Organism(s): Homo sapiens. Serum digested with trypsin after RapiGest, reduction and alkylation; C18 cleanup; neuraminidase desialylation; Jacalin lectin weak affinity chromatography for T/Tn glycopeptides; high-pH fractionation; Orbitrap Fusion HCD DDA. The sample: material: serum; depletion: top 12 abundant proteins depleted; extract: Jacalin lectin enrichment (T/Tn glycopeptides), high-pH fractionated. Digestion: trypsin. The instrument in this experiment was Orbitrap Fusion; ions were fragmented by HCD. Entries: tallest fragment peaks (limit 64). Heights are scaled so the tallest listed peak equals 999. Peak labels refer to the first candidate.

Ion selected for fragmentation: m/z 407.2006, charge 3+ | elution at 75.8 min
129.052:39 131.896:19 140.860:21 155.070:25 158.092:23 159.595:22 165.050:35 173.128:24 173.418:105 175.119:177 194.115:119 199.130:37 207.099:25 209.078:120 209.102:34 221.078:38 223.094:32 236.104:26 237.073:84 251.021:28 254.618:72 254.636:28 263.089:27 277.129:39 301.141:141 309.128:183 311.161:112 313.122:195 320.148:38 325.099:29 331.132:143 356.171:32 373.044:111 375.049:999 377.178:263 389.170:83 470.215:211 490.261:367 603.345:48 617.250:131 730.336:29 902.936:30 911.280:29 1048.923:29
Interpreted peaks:
y1 +R 175.119
y3 +SD 377.178
y4 +I 490.261
y5 +L 603.345
b2 +HA 209.102
b3 +F 356.171
b4 +N 470.215
b5 +M[Oxidation] 617.250
b5^2+ 309.128
b6 +L 730.336
y1-17 158.092
Likeliest peptide: HAFNM[Oxidation]LISDR
Estimated confidence: 99%
Lower-ranked matches: n/a
Precursor error: -1.3 ppm
Bonds covered: 7 of 9
From protein: Polypeptide N-acetylgalactosaminyltransferase 11 (GALNT11, Q8NCW6)
Taxon: Homo sapiens
Observed mass: 1218.580 Da